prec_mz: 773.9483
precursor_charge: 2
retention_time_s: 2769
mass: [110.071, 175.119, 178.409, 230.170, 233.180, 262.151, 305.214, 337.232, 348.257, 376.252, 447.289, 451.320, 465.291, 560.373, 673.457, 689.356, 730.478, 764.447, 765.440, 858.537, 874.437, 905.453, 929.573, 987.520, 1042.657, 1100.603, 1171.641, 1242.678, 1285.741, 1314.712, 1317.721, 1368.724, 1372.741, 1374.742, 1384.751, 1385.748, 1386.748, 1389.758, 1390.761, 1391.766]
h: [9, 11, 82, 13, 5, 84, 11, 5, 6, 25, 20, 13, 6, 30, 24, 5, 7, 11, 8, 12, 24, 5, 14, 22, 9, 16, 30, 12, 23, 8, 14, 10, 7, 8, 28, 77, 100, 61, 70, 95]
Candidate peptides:
1) (tmtpro)-AALLGQALQDSR: almost certain
Elemental formula: C60[13C]7H116N18[15N]2O21; Theoretical neutral mass: 1545.8799 Da; Precursor mass error: +1.4 ppm; Explained intensity: 37%; Source protein: Thioredoxin reductase 1, cytoplasmic (TXNRD1, Q16881); Termini: one end was not made by the enzyme
Interpreted peaks:
175.119	y(1)
262.151	y(2)
689.356	y(6)
874.437	y(8)
987.520	y(9)
1100.603	y(10)
1171.641	y(11)
376.252	b(1)
447.289	b(2)
560.373	b(3)
673.457	b(4)
730.478	b(5)
858.537	b(6)
929.573	b(7)
1042.657	b(8)
1285.741	b(10)
348.257	a(1)
765.440	p-NH3(2+)
305.214	whole tag

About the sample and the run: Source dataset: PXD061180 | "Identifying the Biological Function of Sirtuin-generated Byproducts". The sample was taken from Homo sapiens. Sample conditions: strain: HCT116; material: cell lysate; extract: soluble fraction after 48-58 °C heat gradient; multiplexed treatments: water control, O-acetyl-ADP-ribose, ADP-ribose, nicotinamide, NAD, AMP (1 mM each). enzyme=trypsin. Mass spectrometer Orbitrap Fusion Lumos, fragmentation HCD.